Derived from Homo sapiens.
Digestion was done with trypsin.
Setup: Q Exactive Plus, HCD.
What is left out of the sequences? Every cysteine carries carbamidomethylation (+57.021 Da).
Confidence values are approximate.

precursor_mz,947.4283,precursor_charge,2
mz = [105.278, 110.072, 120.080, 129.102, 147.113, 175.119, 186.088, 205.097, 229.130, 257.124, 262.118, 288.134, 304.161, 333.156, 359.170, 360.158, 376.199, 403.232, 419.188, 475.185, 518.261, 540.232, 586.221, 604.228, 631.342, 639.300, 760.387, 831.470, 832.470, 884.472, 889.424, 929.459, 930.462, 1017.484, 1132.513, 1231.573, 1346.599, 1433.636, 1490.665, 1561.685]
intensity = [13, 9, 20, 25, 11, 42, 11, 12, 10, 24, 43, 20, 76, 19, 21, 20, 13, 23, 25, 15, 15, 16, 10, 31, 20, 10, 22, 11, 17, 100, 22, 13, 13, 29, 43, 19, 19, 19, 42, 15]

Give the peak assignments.
175.119 (y1 +R), 304.161 (y2 +E), 419.188 (y3 +D), 518.261 (y4 +V), 631.342 (y5 +I), 760.387 (y6 +E), 889.424 (y7 +E), 1017.484 (y8 +Q), 1132.513 (y9 +D), 1231.573 (y10 +V), 1346.599 (y11 +D), 1433.636 (y12 +S), 1490.665 (y13 +G), 1561.685 (y14 +A), 205.097 (b2 +FG), 262.118 (b3 +G), 333.156 (b4 +A), 186.088 (internal GGA), 257.124 (internal GGAA), 120.080 (imm(F))

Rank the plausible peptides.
{"FGGAAGSDVDQEEIVDER": "99%"}

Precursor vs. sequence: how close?
With a calculated m/z of 947.4267, the error comes to +1.7 ppm.

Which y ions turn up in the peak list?
y1, y2, y3, y4, y5, y6, y7, y8, y9, y10, y11, y12, y13 and y14.